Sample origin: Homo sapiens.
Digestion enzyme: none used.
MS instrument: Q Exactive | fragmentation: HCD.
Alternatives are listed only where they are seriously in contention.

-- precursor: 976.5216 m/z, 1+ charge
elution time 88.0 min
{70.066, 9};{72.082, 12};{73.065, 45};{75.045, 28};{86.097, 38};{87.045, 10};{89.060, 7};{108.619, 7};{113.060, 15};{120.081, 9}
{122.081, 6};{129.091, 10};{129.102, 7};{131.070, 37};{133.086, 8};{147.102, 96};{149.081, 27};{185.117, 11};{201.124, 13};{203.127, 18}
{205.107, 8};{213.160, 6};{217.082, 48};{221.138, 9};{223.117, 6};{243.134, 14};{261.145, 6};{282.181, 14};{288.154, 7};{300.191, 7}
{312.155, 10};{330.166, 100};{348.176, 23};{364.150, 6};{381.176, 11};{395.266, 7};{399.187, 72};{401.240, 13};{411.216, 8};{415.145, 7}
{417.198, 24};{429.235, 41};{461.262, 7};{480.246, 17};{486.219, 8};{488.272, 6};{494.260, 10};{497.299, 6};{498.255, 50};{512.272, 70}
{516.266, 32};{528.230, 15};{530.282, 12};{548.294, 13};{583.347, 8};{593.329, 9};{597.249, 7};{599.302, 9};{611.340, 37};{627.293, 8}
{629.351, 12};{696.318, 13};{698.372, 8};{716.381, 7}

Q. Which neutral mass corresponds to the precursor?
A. 975.514 Da; that is (m/z − 1.00728) times 1.

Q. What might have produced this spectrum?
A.
1) SELVSISEL (confident)

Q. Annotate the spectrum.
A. 72.08 V immonium | 86.10 L/I immonium | 217.08 b2 | 243.13 y2-H2O | 261.15 y2 | 282.18 LVS-H2O internal | 288.15 SIS internal | 300.19 LVS internal | 330.17 b3 | 348.18 y3 | 401.24 a4 | 417.20 SISE internal | 429.24 b4 | 461.26 y4 | 488.27 a5 | 498.26 b5-H2O | 516.27 b5 | 530.28 y5-H2O | 548.29 y5 | 611.34 b6-H2O | 629.35 b6 | 698.37 b7-H2O | 716.38 b7